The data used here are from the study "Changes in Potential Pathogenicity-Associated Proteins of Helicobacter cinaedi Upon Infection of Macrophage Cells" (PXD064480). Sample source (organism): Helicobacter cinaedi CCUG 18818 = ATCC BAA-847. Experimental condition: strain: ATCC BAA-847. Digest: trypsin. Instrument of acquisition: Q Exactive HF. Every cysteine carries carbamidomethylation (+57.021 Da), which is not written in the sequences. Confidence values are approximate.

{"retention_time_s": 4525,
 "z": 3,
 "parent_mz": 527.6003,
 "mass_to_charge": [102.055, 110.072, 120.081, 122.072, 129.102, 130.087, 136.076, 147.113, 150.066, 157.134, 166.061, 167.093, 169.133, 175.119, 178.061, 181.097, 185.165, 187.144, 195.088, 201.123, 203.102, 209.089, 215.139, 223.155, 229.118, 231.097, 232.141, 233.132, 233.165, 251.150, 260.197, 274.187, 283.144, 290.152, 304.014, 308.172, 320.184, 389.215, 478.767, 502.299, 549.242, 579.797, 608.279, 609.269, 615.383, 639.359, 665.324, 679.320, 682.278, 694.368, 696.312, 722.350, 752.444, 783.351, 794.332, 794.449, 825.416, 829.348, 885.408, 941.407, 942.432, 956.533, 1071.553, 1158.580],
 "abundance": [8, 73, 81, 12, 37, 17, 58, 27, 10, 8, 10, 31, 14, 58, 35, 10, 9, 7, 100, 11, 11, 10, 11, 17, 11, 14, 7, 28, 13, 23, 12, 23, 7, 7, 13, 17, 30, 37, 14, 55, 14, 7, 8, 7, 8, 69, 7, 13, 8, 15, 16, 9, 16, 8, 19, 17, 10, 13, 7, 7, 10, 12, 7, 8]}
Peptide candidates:
- GHLDSN[Deamidated]GFIHIVDR (high)
Mods: deamidation on N6
Calculated mass: 1579.7743 Da
Mass error: +3.0 ppm
Cleavages seen: 11 of 13
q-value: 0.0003
Order not fixed by the main ion series: G1-H2, V12-D13
Annotated peaks: 110.072: Imm-H | 120.081: Imm-F | 167.093: a(2) | 175.119: y(1) | 195.088: b(2) | 201.123: internal LD-CO | 223.155: internal HL-CO | 229.118: internal LD | 251.150: internal HL | 308.172: b(3) | 320.184: y(5)²⁺ | 389.215: y(3) | 478.767: y(8)²⁺ | 502.299: y(4) | 579.797: y(10)²⁺ | 639.359: y(5) | 682.278: b(7) | 752.444: y(6) | 829.348: b(8) | 942.432: b(9) | 956.533: y(8) | 1071.553: y(9) | 1158.580: y(10)